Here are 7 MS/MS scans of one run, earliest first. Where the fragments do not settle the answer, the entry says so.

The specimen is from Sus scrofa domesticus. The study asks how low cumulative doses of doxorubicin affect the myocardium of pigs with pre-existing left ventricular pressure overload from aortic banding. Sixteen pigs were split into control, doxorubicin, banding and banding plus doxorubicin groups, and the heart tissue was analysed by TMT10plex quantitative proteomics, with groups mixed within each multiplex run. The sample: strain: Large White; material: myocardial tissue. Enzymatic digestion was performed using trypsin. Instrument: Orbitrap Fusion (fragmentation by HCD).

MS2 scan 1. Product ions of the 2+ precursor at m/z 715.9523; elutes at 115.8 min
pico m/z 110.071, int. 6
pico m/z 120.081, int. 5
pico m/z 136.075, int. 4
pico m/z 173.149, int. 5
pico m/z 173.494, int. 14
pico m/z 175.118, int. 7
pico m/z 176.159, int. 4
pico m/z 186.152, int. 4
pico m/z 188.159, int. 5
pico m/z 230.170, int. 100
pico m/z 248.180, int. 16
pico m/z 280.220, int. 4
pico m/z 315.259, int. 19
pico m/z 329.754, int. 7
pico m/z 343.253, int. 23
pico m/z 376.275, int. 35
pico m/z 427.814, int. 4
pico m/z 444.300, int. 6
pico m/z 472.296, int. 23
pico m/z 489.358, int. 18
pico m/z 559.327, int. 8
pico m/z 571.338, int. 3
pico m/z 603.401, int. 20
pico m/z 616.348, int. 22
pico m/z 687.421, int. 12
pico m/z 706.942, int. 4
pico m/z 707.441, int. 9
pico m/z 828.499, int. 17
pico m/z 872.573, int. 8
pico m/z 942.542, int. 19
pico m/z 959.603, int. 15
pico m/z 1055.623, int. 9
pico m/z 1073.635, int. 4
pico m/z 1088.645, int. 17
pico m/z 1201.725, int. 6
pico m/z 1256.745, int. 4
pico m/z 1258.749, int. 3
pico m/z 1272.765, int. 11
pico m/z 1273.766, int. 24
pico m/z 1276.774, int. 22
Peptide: [+229.1629]-IESGVINLK[+229.1629] [very high, 99%]
Precursor error: -0.7 ppm
Matched intensity: 68%
Backbone bonds with an ion: 7 of 8
Residues whose order the peaks leave open: V5-I6
Identified fragments:
230.17	whole tag
315.26	a1
343.25	b1
376.28	y1
444.30	a2
472.30	b2
489.36	y2
559.33	b3
603.40	y3
616.35	b4
706.94	precursor-H2O++
707.44	precursor-NH3++
828.50	b6
872.57	y6
942.54	b7
959.60	y7
1055.62	b8
1088.65	y8

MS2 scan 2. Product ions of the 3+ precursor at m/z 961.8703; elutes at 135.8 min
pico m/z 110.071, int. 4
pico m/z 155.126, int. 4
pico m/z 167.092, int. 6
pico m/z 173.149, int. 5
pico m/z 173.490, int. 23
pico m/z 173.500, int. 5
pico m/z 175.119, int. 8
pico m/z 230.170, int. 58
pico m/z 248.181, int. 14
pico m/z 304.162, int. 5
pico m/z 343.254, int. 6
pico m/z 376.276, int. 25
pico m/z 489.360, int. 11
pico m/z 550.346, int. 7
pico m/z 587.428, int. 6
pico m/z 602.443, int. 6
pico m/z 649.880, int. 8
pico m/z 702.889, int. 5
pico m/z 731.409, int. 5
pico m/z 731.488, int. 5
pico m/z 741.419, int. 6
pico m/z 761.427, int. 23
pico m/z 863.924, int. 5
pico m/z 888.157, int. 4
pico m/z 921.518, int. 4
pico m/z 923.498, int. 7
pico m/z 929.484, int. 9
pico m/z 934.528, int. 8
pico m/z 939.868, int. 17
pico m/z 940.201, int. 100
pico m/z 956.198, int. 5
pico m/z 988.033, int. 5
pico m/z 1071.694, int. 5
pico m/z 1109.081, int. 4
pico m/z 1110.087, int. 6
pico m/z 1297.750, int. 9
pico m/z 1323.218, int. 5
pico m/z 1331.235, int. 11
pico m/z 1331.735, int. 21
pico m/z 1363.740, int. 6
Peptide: [+229.1629]-K[+229.1629]QEAAIM[+15.9949]DYNRDIEEILK[+229.1629] selected as M+1 [high, 90%]
Matched intensity: 52%
Backbone bonds with an ion: 7 of 17
Taxon: Sus scrofa
Residues whose order the peaks leave open: Q2-I6, M7-D8, Y9-E14
Identified fragments:
230.17	whole tag
376.28	y1
489.36	y2
550.35	b6++
587.43	b1
602.44	y3
731.49	y4
761.43	y10++
940.20	precursor-CH4SO+++
1297.75	b8-CH4SO

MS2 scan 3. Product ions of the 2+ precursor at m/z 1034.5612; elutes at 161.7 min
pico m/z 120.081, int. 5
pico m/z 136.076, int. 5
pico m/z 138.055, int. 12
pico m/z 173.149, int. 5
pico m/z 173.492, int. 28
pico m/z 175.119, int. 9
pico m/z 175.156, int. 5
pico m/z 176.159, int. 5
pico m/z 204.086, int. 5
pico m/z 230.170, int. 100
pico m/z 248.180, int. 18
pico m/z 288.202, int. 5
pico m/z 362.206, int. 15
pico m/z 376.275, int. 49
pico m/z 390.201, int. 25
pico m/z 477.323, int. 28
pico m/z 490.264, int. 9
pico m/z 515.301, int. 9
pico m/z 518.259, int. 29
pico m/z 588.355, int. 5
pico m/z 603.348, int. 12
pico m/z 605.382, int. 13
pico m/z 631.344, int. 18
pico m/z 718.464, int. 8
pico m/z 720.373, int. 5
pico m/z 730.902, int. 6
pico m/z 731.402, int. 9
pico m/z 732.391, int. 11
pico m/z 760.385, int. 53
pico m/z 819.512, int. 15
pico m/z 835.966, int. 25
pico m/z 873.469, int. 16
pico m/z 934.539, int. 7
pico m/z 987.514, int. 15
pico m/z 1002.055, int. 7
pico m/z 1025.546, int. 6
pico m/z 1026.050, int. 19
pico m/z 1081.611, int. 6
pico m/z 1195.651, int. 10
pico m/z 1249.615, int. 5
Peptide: [+229.1629]-C[+57.0215]QLEINFN[+0.9840]TLQTK[+229.1629] [very high, 99%]
Precursor error: +0.1 ppm
Matched intensity: 75%
Backbone bonds with an ion: 12 of 12
Taxon: Sus scrofa
Residues whose order the peaks leave open: none
Identified fragments:
120.08	F immonium
230.17	whole tag
362.21	a1
376.28	y1
390.20	b1
477.32	y2
490.26	a2
518.26	b2
588.36	y3-NH3
603.35	a3
605.38	y3
631.34	b3
718.46	y4
732.39	a4
760.39	b4
819.51	y5
873.47	b5
934.54	y6
987.51	b6
1025.55	precursor-H2O++
1026.05	precursor-NH3++
1081.61	y7
1195.65	y8
1249.62	b8

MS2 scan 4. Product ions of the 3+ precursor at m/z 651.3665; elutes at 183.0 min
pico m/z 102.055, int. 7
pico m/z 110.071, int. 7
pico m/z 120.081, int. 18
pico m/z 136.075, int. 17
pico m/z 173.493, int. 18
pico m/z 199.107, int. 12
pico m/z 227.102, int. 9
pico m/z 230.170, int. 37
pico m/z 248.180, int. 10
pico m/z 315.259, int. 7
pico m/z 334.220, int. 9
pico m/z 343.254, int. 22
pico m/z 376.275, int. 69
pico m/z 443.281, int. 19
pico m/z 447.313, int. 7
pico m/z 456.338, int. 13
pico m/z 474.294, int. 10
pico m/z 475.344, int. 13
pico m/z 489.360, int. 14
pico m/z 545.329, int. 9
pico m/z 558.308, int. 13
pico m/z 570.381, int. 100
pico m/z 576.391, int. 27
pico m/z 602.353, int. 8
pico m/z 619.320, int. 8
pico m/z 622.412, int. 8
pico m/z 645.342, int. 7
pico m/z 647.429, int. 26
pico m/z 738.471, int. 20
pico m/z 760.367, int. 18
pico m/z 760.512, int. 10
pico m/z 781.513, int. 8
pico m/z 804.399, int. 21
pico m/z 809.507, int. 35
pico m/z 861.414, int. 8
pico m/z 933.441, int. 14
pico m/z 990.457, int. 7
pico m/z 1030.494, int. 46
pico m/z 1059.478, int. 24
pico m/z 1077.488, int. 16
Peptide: [+229.1629]-ILNPAAIPEGQFID[-18.0106]SR [moderate, 65%]; alternatively [+229.1629]-ILNPAAIPEGQFIDS[-18.0106]R [very low, 15%]; alternatively none of these [very low, 20%]
Too few site-determining ions to place the modification firmly.
Identified fragments under the best match:
102.06	E immonium
120.08	F immonium
199.11	PE-CO internal
227.10	PE internal
230.17	whole tag
315.26	a1
343.25	b1
456.34	b2
570.38	b3
619.32	y5
738.47	b5
781.51	a6
804.40	y7
809.51	b6
933.44	y8
1030.49	y9

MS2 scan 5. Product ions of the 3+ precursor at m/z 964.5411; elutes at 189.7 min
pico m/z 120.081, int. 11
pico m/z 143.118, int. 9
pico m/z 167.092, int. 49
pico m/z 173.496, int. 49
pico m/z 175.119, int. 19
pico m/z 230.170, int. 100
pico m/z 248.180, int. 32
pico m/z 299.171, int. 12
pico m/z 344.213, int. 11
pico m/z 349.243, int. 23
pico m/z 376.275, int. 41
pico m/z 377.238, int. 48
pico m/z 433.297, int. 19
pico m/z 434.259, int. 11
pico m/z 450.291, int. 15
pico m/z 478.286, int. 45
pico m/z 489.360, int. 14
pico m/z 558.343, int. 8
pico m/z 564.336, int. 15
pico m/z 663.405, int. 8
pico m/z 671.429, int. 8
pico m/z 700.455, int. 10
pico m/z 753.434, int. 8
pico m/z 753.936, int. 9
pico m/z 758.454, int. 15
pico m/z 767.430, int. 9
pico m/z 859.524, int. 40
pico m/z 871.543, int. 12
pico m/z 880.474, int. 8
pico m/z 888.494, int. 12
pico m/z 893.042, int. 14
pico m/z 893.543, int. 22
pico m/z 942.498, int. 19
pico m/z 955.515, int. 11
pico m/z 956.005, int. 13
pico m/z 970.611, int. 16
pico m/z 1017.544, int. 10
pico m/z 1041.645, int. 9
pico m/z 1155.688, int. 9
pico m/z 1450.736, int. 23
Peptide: [+229.1629]-NITLSLVANPSH[+57.0215]LEAADPVVMGK[+229.1629] [moderate, 70%]; alternatively none of these [very low, 30%]
Identified fragments:
230.17	whole tag
344.21	b1
376.28	y1
433.30	y2
558.34	b3
564.34	y3
663.41	y4
671.43	b4
758.45	b5
767.43	b12++
859.52	y6
871.54	b6
888.49	b14++
970.61	b7
1041.65	b8
1155.69	b9

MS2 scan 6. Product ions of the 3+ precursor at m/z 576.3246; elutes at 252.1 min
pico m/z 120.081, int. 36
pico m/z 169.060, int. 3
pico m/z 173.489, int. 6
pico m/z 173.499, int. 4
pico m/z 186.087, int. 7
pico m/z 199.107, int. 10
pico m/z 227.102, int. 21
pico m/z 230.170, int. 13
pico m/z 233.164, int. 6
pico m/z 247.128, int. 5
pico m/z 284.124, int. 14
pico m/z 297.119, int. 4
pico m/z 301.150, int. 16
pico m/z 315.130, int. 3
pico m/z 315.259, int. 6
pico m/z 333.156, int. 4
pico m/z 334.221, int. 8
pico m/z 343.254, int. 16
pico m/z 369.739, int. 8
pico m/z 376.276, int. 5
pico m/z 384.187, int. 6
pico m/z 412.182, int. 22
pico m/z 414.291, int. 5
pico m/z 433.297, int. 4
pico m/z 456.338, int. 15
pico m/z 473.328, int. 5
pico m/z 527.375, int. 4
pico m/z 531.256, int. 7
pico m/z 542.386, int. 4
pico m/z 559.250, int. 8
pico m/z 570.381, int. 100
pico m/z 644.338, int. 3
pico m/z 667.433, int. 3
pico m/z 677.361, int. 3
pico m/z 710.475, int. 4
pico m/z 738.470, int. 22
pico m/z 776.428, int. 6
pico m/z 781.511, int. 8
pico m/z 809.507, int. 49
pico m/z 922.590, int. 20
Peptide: [+229.1629]-ILNPAAIPEGQFID [very high, 99%]
Precursor error: +0.9 ppm
Matched intensity: 80%
Backbone bonds with an ion: 8 of 13
Residues whose order the peaks leave open: P8-F12, I13-D14
Identified fragments:
120.08	F immonium
186.09	GQ internal
199.11	PE-CO internal
227.10	PE internal
230.17	whole tag
247.13	y2
284.12	PEG internal
297.12	EGQ-H2O internal
315.13	EGQ internal
315.26	a1
333.16	GQF internal
343.25	b1
412.18	PEGQ internal
456.34	b2
542.39	a3
559.25	PEGQF internal
570.38	b3
667.43	b4
710.48	a5
738.47	b5
781.51	a6
809.51	b6
922.59	b7

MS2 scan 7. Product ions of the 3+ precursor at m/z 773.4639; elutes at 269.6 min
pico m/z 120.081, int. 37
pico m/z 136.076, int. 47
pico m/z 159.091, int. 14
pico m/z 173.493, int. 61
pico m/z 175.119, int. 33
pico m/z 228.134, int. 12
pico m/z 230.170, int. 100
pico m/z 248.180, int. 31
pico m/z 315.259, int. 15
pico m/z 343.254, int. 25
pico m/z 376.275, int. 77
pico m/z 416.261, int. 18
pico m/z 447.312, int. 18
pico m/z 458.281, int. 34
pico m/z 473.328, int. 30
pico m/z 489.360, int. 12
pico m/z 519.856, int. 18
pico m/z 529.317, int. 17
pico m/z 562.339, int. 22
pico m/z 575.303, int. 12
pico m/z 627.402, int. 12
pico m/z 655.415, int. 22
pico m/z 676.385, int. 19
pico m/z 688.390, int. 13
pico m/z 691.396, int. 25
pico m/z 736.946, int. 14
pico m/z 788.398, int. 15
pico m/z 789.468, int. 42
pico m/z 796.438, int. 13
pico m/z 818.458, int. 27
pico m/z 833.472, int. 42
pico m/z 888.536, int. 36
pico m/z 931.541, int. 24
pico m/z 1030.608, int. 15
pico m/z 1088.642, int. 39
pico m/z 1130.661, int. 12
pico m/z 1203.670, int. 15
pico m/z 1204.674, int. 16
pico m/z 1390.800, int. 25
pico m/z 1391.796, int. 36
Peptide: [+229.1629]-IFQEALVQITLPTMQK[+229.1629] [low, 55%]; alternatively none of these [low, 45%]
Identified fragments:
120.08	F immonium
230.17	whole tag
315.26	a1
343.25	b1
376.28	y1
818.46	b5
833.47	y5
931.54	b6
1030.61	b7